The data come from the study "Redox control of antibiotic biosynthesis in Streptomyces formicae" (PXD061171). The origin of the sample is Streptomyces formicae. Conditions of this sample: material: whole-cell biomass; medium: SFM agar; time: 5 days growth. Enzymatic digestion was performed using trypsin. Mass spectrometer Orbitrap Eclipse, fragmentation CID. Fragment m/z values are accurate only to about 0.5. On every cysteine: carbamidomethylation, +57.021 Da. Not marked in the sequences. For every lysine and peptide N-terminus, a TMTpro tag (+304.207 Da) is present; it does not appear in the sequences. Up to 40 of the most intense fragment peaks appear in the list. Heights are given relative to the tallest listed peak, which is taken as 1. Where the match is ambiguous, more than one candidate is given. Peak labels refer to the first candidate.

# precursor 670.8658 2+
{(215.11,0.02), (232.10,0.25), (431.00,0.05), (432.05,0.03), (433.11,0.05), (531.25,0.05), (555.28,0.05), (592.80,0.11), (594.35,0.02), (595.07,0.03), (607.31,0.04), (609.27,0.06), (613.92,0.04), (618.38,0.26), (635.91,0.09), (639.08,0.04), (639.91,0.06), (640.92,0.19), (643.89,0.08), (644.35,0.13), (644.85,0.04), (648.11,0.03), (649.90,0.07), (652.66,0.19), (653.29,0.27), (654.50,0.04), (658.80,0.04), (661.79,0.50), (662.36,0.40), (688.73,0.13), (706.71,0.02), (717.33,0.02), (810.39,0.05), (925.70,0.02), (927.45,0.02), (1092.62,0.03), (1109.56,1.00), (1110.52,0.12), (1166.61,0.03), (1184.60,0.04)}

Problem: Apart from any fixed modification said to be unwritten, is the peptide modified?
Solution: Negative.

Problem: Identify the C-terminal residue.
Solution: Residue: arginine (R).

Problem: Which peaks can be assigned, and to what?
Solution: 232.10: y2, 531.25: y5, 717.33: y7, 810.39: b4, 1109.56: b7, 1166.61: b8, 215.11: y2-NH3, 607.31: b2-NH3, 1092.62: b7-NH3, 653.29: a3, 661.79: precursor-H2O²⁺, 1110.52: b7 M+1

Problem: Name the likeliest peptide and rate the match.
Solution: YRGELADGR, probability 0.98

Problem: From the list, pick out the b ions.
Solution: b4, b7 and b8.

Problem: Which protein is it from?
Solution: Putative drug exporters of the RND superfamily (KY5_3366c, A0A291QAA9), residues 254 to 262.

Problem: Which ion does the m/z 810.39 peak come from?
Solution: Ion b4 is the peak at m/z 810.39: the first 4 residues (YRGE), charge 1+.